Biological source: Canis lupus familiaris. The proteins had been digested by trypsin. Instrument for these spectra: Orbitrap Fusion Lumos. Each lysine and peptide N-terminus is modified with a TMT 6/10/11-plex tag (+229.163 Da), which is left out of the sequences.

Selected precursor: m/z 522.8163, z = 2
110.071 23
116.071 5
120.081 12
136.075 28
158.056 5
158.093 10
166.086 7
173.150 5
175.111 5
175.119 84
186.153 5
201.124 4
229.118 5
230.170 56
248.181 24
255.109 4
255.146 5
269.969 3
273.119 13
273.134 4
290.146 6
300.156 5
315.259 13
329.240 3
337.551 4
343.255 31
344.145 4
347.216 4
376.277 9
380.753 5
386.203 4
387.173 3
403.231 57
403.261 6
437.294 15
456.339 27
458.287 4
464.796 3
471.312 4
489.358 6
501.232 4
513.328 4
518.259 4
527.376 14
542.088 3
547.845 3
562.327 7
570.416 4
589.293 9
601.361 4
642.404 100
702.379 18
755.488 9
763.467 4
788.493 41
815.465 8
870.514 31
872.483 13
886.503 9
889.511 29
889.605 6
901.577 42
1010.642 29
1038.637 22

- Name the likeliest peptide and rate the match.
  LLADLDR
Certainty: 0.99

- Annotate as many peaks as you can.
  175.119 y1 +R, 290.146 y2 +D, 403.231 y3 +L, 518.259 y4 +D, 589.293 y5 +A, 702.379 y6 +L, 343.255 b1 +L, 456.339 b2 +L, 527.376 b3 +A, 642.404 b4 +D, 755.488 b5 +L, 870.514 b6 +D, 158.093 y1-NH3, 273.119 y2-NH3, 386.203 y3-NH3, 501.232 y4-NH3, 315.259 a1, 201.124 int. DL-CO, 229.118 int. DL, 300.156 int. LAD, 344.145 int. DLD, 230.170 cleaved tag